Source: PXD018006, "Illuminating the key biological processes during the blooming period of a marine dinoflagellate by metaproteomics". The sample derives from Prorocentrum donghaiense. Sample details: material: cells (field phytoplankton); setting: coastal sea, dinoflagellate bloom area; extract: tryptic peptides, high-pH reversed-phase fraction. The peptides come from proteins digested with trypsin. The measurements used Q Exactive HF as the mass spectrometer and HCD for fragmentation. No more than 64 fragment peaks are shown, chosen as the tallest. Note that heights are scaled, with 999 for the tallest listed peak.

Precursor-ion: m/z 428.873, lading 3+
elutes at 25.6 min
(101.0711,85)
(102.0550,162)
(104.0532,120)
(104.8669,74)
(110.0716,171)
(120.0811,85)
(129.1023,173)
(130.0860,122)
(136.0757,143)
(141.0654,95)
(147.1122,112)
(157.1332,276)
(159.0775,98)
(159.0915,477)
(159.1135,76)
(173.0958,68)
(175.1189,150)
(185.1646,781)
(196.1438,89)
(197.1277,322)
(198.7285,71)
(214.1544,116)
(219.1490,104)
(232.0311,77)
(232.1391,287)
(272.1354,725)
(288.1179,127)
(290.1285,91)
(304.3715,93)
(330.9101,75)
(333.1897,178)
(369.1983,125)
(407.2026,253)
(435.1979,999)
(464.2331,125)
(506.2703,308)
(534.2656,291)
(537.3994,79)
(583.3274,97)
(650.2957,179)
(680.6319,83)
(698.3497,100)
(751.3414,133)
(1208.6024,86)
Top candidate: RDYVTGEMWK [high]
Molecular formula: C57H85N15O17S | Calculated monoisotopic mass: 1283.5969 Da | Bonds covered: 7 of 9 | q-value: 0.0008 | Precursor neutral mass: 1283.597 Da | Stretches of unproven order: R1-D2, G6-E7
Fragment annotation:
102.0550 → Imm-E
104.0532 → Imm-M
129.1023 → y1-H2O
130.0860 → y1-NH3
136.0757 → Imm-Y
141.0654 → internal TG-H2O
147.1122 → y1
159.0775 → internal TG
159.0915 → Imm-W
272.1354 → b2
288.1179 → internal TGE
333.1897 → y2
407.2026 → a3
435.1979 → b3
464.2331 → y3
506.2703 → a4
534.2656 → b4
650.2957 → y5
751.3414 → y6